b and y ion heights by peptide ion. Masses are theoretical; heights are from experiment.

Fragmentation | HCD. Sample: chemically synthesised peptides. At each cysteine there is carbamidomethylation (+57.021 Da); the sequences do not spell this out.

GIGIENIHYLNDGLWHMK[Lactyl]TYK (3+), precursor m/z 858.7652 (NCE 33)
147.1128, 45% <y1>
171.1128, 78% <b2>
228.1343, 84% <b3>
310.1761, 38% <y2>
341.2183, 14% <b4>
411.2238, 32% <y3>
440.2233, 26% <y6(2+)>
470.2609, 6% <b5>
533.2629, 26% <y7(2+)>
584.3038, 6% <b6>
611.3399, 51% <y4>
618.3157, 30% <y9(2+)>
732.8506, 8% <y11(2+)>
742.3804, 81% <y5>
789.3927, 13% <y12(2+)>
834.4468, 14% <b8>
870.9243, 9% <y13(2+)>
879.4393, 100% <y6>
939.4538, 66% <y14(2+)>
995.9958, 10% <y15(2+)>
997.5101, 22% <b9>
1053.0173, 10% <y16(2+)>
1065.5186, 67% <y7>
1117.5386, 31% <y17(2+)>
1178.6027, 10% <y8>
1202.5913, 38% <y19(2+)>
1235.6241, 39% <y9>
1339.6641, 28% <b12>
1350.6511, 16% <y10>
1396.6855, 9% <b13>
1464.6940, 29% <y11>
1509.7697, 11% <b14>
1577.7781, 39% <y12>
1695.8489, 5% <b15>
1740.8414, 27% <y13>

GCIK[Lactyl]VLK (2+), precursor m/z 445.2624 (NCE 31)
147.1128, 55% <y1>
218.0594, 1% <b2>
260.1969, 26% <y2>
280.1943, 1% <y4(2+)>
331.1435, 2% <b3>
336.7364, 4% <y5(2+)>
359.2653, 33% <y3>
531.2595, 2% <b4>
559.3813, 73% <y4>
630.3279, 6% <b5>
672.4655, 100% <y5>

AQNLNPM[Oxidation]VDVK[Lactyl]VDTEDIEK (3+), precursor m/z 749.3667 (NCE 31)
147.1128, 33% <y1>
200.1030, 52% <b2>
276.1554, 21% <y2>
314.1459, 34% <b3>
389.2395, 14% <y3>
427.2299, 20% <b4>
504.2664, 38% <y4>
541.2729, 33% <b5>
633.3090, 21% <y5>
638.3256, 3% <b6>
734.3567, 34% <y6>
756.8718, 3% <b13(2+)>
785.3610, 6% <b7>
849.3836, 95% <y7>
853.4137, 35% <y14(2+)>
884.4294, 9% <b8>
910.4351, 13% <y15(2+)>
948.4520, 100% <y8>
999.4564, 3% <b9>
1098.5248, 6% <b10>
1148.5681, 38% <y9>
1247.6366, 5% <y10>
1298.6409, 2% <b11>
1362.6635, 18% <y11>
1461.7319, 12% <y12>